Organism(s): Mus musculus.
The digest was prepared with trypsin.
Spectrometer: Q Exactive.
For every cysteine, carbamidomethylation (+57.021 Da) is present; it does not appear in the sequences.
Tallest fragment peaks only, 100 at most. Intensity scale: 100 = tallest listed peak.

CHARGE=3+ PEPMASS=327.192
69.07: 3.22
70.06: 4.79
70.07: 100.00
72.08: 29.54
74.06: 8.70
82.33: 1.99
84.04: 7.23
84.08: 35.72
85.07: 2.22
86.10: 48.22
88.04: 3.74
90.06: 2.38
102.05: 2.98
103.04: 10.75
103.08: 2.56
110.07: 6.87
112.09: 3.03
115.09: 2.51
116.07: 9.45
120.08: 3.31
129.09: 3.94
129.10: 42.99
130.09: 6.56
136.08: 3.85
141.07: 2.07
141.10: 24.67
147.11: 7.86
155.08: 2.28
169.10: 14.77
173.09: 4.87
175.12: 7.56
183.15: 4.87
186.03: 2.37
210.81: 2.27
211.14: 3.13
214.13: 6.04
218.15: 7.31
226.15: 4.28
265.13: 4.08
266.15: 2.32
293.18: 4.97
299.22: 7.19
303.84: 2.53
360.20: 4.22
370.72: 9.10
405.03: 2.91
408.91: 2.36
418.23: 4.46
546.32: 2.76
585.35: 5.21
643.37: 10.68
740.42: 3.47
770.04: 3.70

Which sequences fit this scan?
APAPPKAEAK - 99%

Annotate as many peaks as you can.
70.07: Imm-P, 129.10: y1-H2O, 84.08: Imm-K-NH3, 141.10: a2, 169.10: b2, 643.37: y6, 370.72: y7 2+, 74.06: y1 2+, 147.11: y1, 218.15: y2, 84.04: Imm-E-H2O, 130.09: y1-NH3, 418.23: y4, 102.05: Imm-E, 546.32: y5, 266.15: internal PAP